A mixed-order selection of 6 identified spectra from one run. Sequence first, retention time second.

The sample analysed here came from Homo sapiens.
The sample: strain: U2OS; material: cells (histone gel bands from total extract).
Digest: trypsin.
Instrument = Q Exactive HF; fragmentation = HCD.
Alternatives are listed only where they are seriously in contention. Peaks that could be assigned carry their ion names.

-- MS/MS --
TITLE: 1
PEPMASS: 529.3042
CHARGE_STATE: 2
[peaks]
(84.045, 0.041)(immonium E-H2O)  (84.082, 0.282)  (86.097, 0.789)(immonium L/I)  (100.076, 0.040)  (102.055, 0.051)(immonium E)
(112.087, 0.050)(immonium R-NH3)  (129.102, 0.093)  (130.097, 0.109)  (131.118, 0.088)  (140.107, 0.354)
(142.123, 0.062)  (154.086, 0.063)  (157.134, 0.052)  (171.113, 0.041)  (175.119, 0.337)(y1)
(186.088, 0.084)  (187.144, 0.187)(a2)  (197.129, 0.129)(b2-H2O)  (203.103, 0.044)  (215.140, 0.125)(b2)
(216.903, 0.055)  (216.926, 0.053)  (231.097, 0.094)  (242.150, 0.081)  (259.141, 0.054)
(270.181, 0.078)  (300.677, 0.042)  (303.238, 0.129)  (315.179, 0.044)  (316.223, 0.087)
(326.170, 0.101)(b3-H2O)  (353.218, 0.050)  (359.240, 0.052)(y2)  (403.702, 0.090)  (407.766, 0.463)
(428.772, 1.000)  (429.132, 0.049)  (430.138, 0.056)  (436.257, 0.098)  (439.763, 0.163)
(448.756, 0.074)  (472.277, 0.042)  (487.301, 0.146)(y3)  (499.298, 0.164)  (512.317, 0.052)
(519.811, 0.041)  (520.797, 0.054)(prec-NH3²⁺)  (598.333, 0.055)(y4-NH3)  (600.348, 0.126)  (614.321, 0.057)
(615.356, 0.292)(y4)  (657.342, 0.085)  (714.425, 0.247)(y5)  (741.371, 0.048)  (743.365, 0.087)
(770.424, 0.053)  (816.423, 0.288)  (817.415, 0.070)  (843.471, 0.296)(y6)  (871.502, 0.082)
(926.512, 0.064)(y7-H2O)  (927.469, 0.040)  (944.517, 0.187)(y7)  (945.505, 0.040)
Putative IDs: {"ITEVQQK(prop)R": "90%"}
tR = 33.5 min

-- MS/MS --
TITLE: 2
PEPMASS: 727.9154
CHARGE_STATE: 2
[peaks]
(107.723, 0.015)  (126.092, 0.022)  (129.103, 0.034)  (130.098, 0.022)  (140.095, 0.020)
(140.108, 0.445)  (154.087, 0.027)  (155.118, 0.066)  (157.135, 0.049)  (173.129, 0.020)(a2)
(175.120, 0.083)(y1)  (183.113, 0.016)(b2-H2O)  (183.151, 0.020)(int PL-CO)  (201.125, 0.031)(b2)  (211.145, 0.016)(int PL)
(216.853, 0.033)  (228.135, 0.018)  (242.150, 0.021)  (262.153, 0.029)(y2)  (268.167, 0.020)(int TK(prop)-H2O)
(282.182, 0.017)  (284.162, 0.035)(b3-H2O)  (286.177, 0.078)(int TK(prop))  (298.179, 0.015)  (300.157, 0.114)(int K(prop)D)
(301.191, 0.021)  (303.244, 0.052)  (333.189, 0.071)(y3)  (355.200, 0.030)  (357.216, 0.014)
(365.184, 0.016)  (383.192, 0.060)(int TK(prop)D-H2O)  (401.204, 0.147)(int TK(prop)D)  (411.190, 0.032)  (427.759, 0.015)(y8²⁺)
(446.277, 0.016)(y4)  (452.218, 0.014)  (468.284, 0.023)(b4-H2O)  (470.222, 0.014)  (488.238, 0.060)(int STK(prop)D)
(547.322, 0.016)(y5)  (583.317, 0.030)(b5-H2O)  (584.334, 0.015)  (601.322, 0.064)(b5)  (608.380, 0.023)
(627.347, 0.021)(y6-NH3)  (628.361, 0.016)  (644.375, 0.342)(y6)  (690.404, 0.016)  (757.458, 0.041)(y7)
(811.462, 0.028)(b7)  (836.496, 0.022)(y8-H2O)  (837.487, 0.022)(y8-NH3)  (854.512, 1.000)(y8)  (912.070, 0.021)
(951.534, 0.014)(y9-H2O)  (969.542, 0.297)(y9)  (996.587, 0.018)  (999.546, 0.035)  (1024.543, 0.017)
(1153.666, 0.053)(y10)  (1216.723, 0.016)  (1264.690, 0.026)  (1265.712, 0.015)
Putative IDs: {"LSTK(prop)DPLPTIASR": "90%"}
tR = 53.5 min

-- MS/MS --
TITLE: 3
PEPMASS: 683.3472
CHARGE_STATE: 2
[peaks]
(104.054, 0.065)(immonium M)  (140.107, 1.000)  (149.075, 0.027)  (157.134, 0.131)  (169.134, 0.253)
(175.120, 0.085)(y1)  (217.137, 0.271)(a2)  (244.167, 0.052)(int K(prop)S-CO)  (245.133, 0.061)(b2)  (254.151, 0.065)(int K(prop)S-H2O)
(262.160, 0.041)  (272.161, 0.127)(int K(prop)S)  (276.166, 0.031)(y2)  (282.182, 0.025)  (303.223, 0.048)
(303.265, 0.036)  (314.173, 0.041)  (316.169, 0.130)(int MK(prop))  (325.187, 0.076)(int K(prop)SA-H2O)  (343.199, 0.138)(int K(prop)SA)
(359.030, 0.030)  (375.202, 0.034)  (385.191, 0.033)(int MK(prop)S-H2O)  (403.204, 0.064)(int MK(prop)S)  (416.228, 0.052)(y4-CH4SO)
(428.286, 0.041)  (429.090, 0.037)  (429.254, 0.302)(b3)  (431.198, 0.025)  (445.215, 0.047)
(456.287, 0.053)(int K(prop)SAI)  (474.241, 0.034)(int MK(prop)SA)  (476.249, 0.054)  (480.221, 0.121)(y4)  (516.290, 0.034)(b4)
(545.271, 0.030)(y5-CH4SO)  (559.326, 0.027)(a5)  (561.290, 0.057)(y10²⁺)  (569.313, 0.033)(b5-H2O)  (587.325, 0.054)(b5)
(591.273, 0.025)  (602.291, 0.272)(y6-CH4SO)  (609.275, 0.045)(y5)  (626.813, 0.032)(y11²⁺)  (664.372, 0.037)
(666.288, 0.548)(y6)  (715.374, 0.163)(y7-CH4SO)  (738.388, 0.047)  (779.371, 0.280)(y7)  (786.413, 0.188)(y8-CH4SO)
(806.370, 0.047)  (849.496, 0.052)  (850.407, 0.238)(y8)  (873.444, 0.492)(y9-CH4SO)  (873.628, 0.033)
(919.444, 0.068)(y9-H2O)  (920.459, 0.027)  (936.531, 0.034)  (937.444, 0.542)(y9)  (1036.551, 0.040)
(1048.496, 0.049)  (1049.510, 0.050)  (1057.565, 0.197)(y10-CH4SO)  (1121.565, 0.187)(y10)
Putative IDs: {"LMK(prop)SAIGEGM(ox)TR": "90%"}
tR = 43.7 min

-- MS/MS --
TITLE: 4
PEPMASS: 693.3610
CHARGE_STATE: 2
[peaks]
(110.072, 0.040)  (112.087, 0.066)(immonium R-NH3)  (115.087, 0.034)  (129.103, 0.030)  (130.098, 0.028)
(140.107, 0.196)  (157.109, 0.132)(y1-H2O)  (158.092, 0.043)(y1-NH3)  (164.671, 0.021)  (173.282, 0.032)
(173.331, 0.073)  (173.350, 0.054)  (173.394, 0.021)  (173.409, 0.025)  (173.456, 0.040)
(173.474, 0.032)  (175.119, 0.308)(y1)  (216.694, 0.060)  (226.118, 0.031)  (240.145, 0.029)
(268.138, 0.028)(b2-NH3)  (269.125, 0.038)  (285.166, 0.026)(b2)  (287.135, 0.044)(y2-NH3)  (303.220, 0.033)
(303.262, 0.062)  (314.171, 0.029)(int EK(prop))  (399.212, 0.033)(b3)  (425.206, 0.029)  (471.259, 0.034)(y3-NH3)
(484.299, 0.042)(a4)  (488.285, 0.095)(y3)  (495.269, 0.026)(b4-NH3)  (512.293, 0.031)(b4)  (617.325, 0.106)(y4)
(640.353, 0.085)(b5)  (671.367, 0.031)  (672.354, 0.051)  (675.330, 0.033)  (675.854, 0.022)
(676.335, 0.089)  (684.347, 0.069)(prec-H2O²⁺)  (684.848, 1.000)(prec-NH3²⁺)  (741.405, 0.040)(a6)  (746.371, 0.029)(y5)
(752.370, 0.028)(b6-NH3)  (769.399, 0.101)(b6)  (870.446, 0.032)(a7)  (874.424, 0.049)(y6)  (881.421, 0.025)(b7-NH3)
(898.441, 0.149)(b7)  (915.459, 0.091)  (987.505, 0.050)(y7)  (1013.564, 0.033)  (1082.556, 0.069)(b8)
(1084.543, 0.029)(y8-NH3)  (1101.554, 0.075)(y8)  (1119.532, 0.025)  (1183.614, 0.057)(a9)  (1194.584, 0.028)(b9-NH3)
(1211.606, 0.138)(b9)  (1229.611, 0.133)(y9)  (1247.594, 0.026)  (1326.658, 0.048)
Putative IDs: {"RQNLQEEK(prop)ER": "90%"}
tR = 32.3 min

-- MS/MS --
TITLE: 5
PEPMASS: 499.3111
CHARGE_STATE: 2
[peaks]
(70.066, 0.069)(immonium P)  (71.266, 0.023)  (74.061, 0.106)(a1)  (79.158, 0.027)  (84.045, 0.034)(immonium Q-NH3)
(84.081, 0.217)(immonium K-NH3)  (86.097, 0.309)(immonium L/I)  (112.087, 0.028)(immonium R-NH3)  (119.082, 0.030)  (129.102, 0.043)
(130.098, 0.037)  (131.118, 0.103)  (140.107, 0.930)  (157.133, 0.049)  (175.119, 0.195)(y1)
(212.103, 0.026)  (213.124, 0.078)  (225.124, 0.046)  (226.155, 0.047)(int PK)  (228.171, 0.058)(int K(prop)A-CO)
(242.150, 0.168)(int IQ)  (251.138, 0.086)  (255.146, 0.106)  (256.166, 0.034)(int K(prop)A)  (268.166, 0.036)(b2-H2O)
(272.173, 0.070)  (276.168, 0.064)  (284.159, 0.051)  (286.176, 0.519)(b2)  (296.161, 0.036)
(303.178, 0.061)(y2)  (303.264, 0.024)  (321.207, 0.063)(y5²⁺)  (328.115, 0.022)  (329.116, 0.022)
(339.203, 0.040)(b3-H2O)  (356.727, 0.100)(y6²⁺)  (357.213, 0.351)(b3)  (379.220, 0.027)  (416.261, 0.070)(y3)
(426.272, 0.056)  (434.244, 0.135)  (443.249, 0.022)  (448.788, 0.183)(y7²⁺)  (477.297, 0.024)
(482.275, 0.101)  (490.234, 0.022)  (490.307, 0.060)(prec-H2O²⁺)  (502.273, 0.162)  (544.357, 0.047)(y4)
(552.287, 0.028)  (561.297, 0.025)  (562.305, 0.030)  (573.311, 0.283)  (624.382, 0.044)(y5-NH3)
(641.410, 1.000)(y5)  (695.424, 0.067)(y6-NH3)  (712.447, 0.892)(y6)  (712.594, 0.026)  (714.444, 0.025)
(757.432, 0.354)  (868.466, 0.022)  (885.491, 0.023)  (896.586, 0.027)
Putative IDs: {"TK(prop)APKIQR": "90%"}
tR = 32.7 min

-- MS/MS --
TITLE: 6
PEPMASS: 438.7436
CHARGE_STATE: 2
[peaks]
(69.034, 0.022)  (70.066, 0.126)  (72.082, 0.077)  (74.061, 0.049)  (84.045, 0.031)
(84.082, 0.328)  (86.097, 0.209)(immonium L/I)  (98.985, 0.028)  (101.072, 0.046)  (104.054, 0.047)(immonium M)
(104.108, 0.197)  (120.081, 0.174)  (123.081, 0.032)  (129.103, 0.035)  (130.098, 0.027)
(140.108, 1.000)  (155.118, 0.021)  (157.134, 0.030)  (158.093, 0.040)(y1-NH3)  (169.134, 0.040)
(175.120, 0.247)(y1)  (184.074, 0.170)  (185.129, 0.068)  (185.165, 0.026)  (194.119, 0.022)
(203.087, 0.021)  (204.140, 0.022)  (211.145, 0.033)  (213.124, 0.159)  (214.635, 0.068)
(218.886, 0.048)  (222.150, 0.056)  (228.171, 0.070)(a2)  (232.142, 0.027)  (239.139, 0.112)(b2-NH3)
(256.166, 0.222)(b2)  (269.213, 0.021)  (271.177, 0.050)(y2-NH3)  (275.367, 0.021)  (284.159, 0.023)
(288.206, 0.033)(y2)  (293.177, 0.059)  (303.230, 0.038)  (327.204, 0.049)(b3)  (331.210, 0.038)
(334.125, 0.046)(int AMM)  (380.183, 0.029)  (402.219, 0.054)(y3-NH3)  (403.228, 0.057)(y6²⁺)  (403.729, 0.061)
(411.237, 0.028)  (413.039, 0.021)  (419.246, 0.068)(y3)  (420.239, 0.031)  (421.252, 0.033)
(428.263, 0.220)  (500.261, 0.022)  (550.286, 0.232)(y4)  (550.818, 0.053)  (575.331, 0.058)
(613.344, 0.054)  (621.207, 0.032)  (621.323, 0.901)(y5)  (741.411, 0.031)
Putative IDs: {"AK(prop)AMMLR": "90%"}
tR = 45.4 min